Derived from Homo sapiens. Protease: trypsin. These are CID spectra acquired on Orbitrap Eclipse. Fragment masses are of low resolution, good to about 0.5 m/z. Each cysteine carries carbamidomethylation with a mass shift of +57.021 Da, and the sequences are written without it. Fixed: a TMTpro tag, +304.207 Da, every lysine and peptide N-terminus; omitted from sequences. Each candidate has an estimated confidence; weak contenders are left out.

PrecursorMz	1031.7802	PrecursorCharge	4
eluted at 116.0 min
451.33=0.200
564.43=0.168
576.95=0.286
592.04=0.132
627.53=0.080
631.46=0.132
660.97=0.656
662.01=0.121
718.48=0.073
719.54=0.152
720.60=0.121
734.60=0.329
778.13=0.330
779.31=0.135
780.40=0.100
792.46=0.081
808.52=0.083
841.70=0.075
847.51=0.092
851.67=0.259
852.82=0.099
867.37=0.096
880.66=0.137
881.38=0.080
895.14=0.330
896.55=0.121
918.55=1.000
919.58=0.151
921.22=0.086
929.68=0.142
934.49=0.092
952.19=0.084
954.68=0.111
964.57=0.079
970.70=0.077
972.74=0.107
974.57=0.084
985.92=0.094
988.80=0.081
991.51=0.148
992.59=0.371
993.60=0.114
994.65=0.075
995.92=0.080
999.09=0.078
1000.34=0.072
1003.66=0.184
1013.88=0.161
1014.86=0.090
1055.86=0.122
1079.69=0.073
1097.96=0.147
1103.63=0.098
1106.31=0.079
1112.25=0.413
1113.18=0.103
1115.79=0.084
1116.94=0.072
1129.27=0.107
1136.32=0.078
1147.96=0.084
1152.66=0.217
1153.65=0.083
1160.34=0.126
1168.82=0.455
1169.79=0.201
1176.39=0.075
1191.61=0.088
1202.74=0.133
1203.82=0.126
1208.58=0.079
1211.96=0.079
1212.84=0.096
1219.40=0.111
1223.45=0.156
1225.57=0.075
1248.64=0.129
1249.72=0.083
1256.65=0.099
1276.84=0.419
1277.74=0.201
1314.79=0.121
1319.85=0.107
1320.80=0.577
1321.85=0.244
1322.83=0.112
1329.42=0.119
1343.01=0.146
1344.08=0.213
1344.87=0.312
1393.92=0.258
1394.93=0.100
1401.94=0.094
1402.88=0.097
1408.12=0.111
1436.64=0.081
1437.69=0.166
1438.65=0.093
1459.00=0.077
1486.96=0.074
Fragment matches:
451.33	y_1 +K
564.43	y_2 +L
954.68	y_6
1152.66	y_8 +PT
576.95	y_8++
1320.80	y_10 +PA
660.97	y_10++
734.60	y_11++ +F
778.13	y_12++ +S
895.14	y_14++ +SF
1129.27	y_18++
1401.94	y_22++
1459.00	y_23++ +N
792.46	b_5
992.59	b_7 +SI
1079.69	b_8 +S
1208.58	b_9 +E
1437.69	b_11 +ND
1112.25	b_17++
1168.82	b_18++ +L
1329.42	b_21++ +SFS
1402.88	b_22++ +F
1486.96	b_24++ +PA
999.09	y_16-H2O++
974.57	b_7-H2O
1276.84	b_20-H2O++
964.57	a_7
993.60	b_7 13C
1153.65	y_8 13C
1321.85	y_10 13C
1438.65	b_11 13C
Top hit: LSGTESISENDPFWNQLLSFSFPAPTSSSELK
Probability correct: 0.99
Could also be: -
Chemical formula: C174[13C]14H285N39[15N]4O60
Error: -0.1 ppm
Intensity explained: 42%
Backbone bonds with an ion: 16 of 31
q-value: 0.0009
From protein: Dymeclin (DYM, Q7RTS9)
Neutral mass: 4123.092 Da
Order taken from the database: L1-E5, S6-I7, P12-W14, N15-L17, S19-F20, P23-A24, P25-T26, S27-E30